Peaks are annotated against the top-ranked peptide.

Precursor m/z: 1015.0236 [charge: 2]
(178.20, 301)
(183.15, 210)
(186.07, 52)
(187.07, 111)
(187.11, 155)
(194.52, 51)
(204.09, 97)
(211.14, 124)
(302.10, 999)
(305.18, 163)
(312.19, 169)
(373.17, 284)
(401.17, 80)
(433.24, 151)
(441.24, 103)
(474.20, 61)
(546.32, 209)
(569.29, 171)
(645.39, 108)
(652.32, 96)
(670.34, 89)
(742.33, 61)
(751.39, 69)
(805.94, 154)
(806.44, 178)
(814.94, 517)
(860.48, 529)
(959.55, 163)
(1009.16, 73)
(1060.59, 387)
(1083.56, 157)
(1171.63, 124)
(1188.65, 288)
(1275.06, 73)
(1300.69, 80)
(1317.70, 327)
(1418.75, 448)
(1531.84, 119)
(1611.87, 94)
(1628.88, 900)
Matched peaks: 305.18 (y3), 433.24 (y4), 546.32 (y5), 645.39 (y6), 860.48 (y8), 959.55 (y9), 1060.59 (y10), 1188.65 (y11), 1317.70 (y12), 1418.75 (y13), 1628.88 (y15), 814.94 (y15^2+), 187.07 (b2), 302.10 (b3), 401.17 (b4), 1171.63 (y11-NH3), 1611.87 (y15-NH3), 805.94 (y15-H2O^2+), 806.44 (y15-NH3^2+), 373.17 (a4), 183.15 (internal-PL-CO), 187.11 (internal-VS), 211.14 (internal-PL), 312.19 (internal-PLT), 569.29 (internal-PLTEQ), 670.34 (internal-PLTEQT)
Candidate: GEDVPLTEQTVSQVLQSAK (confident, 99%)
Monoisotopic mass: 2028.0375 Da | Mass error: -2.4 ppm | Cleavages seen: 13 of 18 | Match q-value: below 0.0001 | Source protein: Coatomer subunit zeta-1 (COPZ1, P61923) | Organism: Homo sapiens | Precursor neutral mass: 2028.033 Da

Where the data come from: The material is from Homo sapiens. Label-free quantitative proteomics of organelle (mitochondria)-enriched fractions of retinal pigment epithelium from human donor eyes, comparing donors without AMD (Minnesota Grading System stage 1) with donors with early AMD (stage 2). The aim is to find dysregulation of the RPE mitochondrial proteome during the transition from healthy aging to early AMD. Recorded for this sample: material: retinal pigment epithelium, organelle-enriched fraction; clinical group: early AMD (Minnesota Grading System stage 2). Digestion of the proteins employed trypsin. Instrument used: Orbitrap Fusion Lumos.